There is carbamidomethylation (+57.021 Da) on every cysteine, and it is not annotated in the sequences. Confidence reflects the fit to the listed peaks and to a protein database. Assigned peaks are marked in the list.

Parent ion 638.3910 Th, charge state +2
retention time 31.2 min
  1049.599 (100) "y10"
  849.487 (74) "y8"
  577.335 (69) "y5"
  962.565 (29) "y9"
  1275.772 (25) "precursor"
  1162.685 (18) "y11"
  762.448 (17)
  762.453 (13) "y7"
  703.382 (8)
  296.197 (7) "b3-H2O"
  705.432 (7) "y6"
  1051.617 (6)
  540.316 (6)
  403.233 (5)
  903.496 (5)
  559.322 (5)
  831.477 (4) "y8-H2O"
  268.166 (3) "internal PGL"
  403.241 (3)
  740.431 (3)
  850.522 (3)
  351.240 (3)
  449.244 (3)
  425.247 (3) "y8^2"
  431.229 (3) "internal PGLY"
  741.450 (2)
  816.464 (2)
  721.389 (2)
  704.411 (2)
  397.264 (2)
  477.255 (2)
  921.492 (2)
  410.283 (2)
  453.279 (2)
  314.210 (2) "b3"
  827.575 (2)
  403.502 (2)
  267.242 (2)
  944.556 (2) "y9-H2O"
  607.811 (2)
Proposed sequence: IISISGKPGLYK
Match confidence: firm
Mods: none | Calculated mass: 1274.7598 Da | Precursor mass error: +6.0 ppm | Explained intensity: 79% | Bond coverage: 7 of 11 | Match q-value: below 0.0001 | Order not shown by the fragments: P8-K12

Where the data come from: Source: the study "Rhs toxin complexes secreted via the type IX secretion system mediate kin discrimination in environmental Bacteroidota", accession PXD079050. The sample under study is from Chryseobacterium nematophagum. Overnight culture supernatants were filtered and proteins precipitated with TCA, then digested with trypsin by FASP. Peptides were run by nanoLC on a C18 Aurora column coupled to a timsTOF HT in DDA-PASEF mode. Proteolysis: trypsin. For these measurements the instrument was timsTOF HT.